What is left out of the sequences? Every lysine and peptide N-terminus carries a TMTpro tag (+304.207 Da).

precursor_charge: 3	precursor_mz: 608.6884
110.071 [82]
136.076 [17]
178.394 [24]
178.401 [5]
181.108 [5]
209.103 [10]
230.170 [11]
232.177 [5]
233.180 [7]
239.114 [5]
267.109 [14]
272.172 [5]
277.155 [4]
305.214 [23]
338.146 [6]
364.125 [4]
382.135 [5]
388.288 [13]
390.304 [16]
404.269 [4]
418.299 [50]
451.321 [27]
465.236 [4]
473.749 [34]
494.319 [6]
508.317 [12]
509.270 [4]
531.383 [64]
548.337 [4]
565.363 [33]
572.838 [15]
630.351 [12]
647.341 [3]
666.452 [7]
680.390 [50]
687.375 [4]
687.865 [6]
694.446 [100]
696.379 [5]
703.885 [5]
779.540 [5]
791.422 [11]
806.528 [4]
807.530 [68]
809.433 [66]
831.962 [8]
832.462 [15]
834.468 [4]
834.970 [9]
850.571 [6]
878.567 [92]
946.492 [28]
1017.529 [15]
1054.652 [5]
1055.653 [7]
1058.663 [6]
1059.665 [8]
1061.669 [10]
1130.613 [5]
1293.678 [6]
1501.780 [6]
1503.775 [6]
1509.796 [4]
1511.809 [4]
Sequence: IIYLAHEDNK
Est. probability: 99%
Other possibilities: none close
Elemental formula: C71[13C]14H136N16[15N]4O23; Error: -0.3 ppm; Cleavages seen: 9 of 9; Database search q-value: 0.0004; Taxon: Saccharomyces cerevisiae; Measured neutral mass: 1823.043 Da
Peak identities: [(110.07, "imm H"), (136.08, "imm Y"), (181.11, "AH-28 internal"), (209.10, "AH internal"), (239.11, "HE-28 internal"), (267.11, "HE internal"), (277.16, "IY internal"), (305.21, "cleaved tag"), (338.15, "AHE internal"), (364.13, "HED-18 internal"), (382.14, "HED internal"), (390.30, "a1"), (418.30, "b1"), (451.32, "y1"), (465.24, "y5-17^2"), (473.75, "y5^2"), (508.32, "b6^2"), (509.27, "y6^2"), (531.38, "b2"), (548.34, "y2-17"), (565.36, "y2"), (572.84, "b7^2"), (630.35, "b8^2"), (647.34, "y8^2"), (666.45, "a3"), (680.39, "y3"), (687.38, "b9^2"), (694.45, "b3"), (703.89, "y9^2"), (779.54, "a4"), (791.42, "y4-18"), (807.53, "b4"), (809.43, "y4"), (850.57, "a5"), (878.57, "b5"), (946.49, "y5"), (1017.53, "y6"), (1130.61, "y7"), (1293.68, "y8")]

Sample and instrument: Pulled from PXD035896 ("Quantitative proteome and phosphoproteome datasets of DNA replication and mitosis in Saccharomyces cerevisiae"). The sample is from Saccharomyces cerevisiae. The digestion used trypsin. Fragmentation by HCD.